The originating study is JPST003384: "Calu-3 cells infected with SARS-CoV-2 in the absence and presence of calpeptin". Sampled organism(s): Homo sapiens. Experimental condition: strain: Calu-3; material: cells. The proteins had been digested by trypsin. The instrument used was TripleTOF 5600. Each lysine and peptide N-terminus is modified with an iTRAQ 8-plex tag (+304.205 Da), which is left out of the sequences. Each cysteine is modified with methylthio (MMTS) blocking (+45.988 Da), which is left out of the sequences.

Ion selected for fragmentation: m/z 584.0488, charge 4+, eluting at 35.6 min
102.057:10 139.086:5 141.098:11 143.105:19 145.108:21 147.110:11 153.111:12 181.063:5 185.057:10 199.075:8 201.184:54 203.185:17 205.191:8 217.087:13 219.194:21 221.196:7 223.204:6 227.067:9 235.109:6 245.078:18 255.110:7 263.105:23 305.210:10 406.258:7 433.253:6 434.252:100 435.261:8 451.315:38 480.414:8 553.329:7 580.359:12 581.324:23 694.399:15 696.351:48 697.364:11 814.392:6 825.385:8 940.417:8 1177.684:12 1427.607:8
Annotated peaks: 434.252 b1 | 696.351 b3 | 451.315 y1 | 581.324 b2 | 694.399 y3 | 580.359 y2 | 1177.684 y7 | 305.210 whole tag | 1427.607 b9 | 825.385 b4 | 940.417 b5 | 553.329 a2 | 406.258 a1
Potential peptides:
1. EFDEDSEDRLVNEK (0.99)
Modifications: only the fixed ones
Formula: C85[13C]14H157N25[15N]2O37
Share of listed intensity explained: 47%
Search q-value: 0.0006
From protein: Septin-9 (SEPTIN9, Q9UHD8)
Protein's organism: Homo sapiens
Precursor neutral mass: 2332.166 Da
Stretches of unproven order: S6-E7, D8-R9, L10-V11